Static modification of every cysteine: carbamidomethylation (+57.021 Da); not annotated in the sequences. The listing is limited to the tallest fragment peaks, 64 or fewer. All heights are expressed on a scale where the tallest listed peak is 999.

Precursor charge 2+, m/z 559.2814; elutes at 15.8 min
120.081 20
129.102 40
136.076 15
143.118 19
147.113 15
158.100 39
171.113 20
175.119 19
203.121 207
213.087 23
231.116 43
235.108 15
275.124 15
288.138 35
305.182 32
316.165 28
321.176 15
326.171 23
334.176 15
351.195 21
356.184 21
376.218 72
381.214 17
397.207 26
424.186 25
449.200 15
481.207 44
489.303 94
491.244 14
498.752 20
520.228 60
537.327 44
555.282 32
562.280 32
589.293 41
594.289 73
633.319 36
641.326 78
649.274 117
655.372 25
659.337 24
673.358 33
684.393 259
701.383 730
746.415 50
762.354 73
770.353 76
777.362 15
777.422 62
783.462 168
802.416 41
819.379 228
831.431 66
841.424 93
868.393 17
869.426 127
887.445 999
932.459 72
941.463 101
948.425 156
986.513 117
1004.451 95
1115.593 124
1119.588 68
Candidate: MVGEPDIAGTK
ID confidence: firm, 99%
Other possibilities: none
Chemical formula: C47H80N12O17S | Matched intensity: 46% | Source protein: Vegetative cell wall protein gp1 (GP1, Q9FPQ6) | Protein positions: 411-421 | Observed mass: 1116.548 Da
Fragment assignments: 129.102 [y1-H2O]; 147.113 [y1]; 203.121 [a2]; 213.087 [int PD]; 231.116 [b2]; 288.138 [b3]; 305.182 [y3]; 326.171 [int PDI]; 351.195 [y7 2+]; 376.218 [y4]; 397.207 [int PDIA]; 489.303 [y5]; 701.383 [y7]; 887.445 [y9]; 986.513 [y10]
Looks chimeric with: GLEGLEANCR/2 at m/z 559.76, with 171.113 [b2]; 175.119 [y1]; 520.228 [y4]; 649.274 [y5]; 762.354 [y6]; 819.379 [y7]; 948.425 [y8]

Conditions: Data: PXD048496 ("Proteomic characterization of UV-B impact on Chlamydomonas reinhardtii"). Material from Chlamydomonas reinhardtii was analysed. Conditions of this sample: material: cells, membrane-enriched pellet; treatment: control (UV-B blocked); time: 16 h; medium: High Salt Medium. Digested with trypsin. Spectra from Q Exactive HF.